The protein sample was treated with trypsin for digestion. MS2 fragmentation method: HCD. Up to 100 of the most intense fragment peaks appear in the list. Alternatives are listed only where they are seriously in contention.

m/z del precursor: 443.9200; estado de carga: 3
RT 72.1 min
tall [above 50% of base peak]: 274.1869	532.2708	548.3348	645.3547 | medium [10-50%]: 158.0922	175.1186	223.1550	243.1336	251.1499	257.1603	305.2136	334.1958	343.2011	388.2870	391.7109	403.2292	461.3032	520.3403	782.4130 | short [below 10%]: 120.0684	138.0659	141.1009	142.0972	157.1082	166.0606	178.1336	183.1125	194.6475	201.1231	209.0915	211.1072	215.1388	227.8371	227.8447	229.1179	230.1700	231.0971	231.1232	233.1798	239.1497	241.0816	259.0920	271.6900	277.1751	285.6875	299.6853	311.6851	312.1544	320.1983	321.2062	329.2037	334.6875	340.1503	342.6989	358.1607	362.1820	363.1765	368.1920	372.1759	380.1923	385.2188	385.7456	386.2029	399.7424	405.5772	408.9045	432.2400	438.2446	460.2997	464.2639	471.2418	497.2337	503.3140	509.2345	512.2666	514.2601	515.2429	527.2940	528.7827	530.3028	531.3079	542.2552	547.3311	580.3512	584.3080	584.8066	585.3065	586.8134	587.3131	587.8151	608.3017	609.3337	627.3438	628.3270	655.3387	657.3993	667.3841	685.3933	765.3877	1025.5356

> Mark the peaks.
| m/z | ion |
|---|---|
| 175.1186 | y1 +R |
| 274.1869 | y2 +V |
| 403.2292 | y3 +E |
| 532.2708 | y4 +E |
| 645.3547 | y5 +I |
| 782.4130 | y6 +H |
| 391.7109 | y6(2+) |
| 405.5772 | y7(3+) +K[TMTpro] |
| 548.3348 | b2 +DK[TMTpro] |
| 685.3933 | b3 +H |
| 343.2011 | b3(2+) |
| 399.7424 | b4(2+) +I |
| 464.2639 | b5(2+) +E |
| 528.7827 | b6(2+) +E |
| 157.1082 | y1-H2O |
| 158.0922 | y1-NH3 |
| 257.1603 | y2-NH3 |
| 385.2188 | y3-H2O |
| 386.2029 | y3-NH3 |
| 514.2601 | y4-H2O |
| 515.2429 | y4-NH3 |
| 627.3438 | y5-H2O |
| 628.3270 | y5-NH3 |
| 765.3877 | y6-NH3 |
| 531.3079 | b2-NH3 |
| 667.3841 | b3-H2O |
| 334.1958 | b3-H2O(2+) |
| 334.6875 | b3-NH3(2+) |
| 520.3403 | a2 |
| 657.3993 | a3 |
| 438.2446 | p-NH3(3+) |
| 201.1231 | internal-EV-CO |
| 211.1072 | internal-EV-H2O |
| 215.1388 | internal-IE-CO |
| 223.1550 | internal-HI-CO |
| 229.1179 | internal-EV |
| 231.0971 | internal-EE-CO |
| 241.0816 | internal-EE-H2O |
| 243.1336 | internal-IE |
| 251.1499 | internal-HI |
| 259.0920 | internal-EE |
| 340.1503 | internal-EEV-H2O |
| 358.1607 | internal-EEV |
| 362.1820 | internal-HIE-H2O |
| 372.1759 | internal-IEE |
| 380.1923 | internal-HIE |
| 471.2418 | internal-IEEV |
| 509.2345 | internal-HIEE |
| 305.2136 | whole tag |

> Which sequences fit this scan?
1. DK[TMTpro]HIEEVR | 99%